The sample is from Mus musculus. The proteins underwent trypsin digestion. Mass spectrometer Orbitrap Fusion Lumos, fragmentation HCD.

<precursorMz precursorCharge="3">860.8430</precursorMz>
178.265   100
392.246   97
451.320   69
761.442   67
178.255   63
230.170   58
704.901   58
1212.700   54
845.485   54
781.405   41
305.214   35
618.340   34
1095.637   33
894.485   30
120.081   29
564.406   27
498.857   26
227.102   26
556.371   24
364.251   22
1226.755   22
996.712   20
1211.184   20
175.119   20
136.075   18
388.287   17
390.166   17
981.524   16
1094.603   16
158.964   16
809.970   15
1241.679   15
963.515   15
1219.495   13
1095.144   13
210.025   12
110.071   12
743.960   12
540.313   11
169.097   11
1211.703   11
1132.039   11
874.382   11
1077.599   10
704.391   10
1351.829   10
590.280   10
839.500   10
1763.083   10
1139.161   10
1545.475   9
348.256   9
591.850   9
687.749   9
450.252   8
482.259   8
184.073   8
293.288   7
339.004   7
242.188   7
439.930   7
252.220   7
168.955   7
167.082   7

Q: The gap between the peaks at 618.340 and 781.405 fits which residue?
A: The difference is 163.065, which corresponds to tyrosine (Y), residue mass 163.063.

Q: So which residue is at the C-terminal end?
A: Lysine (K)

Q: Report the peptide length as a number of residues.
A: It contains 14 residues.

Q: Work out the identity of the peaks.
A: b(1) = 392.246 | y(1) = 451.320 | b(4) = 781.405 | whole tag = 305.214 | b(3) = 618.340 | b(5) = 894.485 | imm(F) = 120.081 | y(2) = 564.406 | y(3)(2+) = 498.857 | y(4)(2+) = 556.371 | a(1) = 364.251 | y(5) = 1226.755 | y(3) = 996.712 | imm(Y) = 136.075 | internal PEY = 390.166 | b(6) = 981.524 | b(7) = 1094.603 | b(8) = 1241.679 | b(6)-H2O = 963.515 | y(13)(2+) = 1095.144 | y(7)(2+) = 743.960 | internal PEYLS = 590.280

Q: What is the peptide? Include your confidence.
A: {"(+304.21)-SPEYLSLFIDDK(+304.21)LK(+304.21)": "99%"}

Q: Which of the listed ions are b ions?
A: b1, b3, b4, b5, b6, b7 and b8.

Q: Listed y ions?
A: y1, y2, y3, y4, y5, y7 and y13.

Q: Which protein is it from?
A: Cullin-3 (Cul3, Q9JLV5), residues 384 to 397 (not unique: other genes encoding it, 1).